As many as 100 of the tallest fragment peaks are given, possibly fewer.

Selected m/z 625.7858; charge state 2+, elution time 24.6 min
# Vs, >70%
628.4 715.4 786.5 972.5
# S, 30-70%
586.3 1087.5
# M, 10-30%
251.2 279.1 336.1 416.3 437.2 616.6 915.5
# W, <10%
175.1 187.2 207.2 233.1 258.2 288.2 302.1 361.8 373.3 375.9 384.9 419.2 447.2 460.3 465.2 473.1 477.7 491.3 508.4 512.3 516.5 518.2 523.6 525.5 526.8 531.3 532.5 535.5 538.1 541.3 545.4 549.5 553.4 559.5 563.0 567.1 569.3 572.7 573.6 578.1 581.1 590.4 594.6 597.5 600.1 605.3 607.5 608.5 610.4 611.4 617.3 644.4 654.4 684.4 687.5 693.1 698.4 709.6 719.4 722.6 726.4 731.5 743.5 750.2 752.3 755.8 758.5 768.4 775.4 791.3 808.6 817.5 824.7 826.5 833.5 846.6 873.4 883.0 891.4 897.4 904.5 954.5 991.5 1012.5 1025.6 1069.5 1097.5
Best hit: YDGEASPDQLR
Probability: 99%
Mods: none
Precursor mass error: -0.4 ppm
Bond coverage: 10 of 10
Matched peaks:
  175.1 y1
  251.2 a2
  279.1 b2
  288.2 y2
  336.1 b3
  416.3 y3
  437.2 a4
  447.2 b4-H2O
  465.2 b4
  518.2 b5-H2O
  531.3 y4
  605.3 b6-H2O
  610.4 y5-H2O
  611.4 y5-NH3
  616.6 parent-H2O++
  628.4 y5
  698.4 y6-NH3
  715.4 y6
  768.4 y7-H2O
  786.5 y7
  915.5 y8
  954.5 y9-H2O
  972.5 y9
  1069.5 y10-H2O
  1087.5 y10

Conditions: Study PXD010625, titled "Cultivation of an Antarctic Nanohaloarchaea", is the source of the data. Experimental condition: run type: fraction series; organism: Candidatus Nanohaloarchaeum antarcticus with Halorubrum lacusprofundi (enrichment co-culture); material: cells (whole cell protein extract); extract: SDS-PAGE gel slice, in-gel trypsin digest; fraction: gel slice 95-175 kDa. Enzyme used for proteolysis: trypsin. Data acquired on Orbitrap Fusion Lumos. Fragment tolerance: 0.5 m/z.